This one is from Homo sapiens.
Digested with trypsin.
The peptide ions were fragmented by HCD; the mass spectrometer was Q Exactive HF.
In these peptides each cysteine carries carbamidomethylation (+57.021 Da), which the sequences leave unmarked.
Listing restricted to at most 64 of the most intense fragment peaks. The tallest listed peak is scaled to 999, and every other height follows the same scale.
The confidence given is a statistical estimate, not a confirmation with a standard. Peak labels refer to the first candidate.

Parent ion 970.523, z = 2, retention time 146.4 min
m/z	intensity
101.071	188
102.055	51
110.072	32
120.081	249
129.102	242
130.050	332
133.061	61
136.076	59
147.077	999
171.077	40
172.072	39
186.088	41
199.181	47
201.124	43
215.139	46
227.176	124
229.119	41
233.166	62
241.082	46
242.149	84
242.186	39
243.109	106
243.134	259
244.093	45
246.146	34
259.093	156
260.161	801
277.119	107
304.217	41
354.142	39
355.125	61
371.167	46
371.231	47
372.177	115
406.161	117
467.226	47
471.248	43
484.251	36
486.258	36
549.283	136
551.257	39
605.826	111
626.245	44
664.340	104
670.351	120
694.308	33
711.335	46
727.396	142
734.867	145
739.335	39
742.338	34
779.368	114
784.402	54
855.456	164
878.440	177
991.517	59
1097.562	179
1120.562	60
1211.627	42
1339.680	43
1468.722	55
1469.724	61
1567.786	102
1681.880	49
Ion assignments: 147.077: y1, 260.161: y2, 242.186: b2, 371.231: b3, 486.258: b4, 727.396: b6, 855.456: b7, 1097.562: b10, 549.283: b10^2, 605.826: b11^2, 1339.680: b12, 670.351: b12^2, 1468.722: b13, 734.867: b13^2, 1567.786: b14, 784.402: b14^2, 130.050: y1-NH3, 242.149: y2-H2O, 243.134: y2-NH3, 186.088: int(QG), 199.181: int(IL-CO), 201.124: int(EV-CO), 227.176: int(IL), 229.119: int(EV), 241.082: int(EE-H2O), 243.109: int(QGG), 244.093: int(DQ), 259.093: int(EE), 371.167: int(QGGQ), 372.177: int(LEE), 471.248: int(LEEV), 101.071: Imm-Q, 102.055: Imm-E, 1469.724: b13 M+1
Proposed sequence: KLEDQLQGGQLEEVILQ, probability 99%
Modifications: none
Elemental formula: C84H142N22O30
Share of listed intensity explained: 70%
Bonds covered: 12 of 16
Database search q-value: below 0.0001
Measured neutral mass: 1939.031 Da
Specificity: one end was not made by the enzyme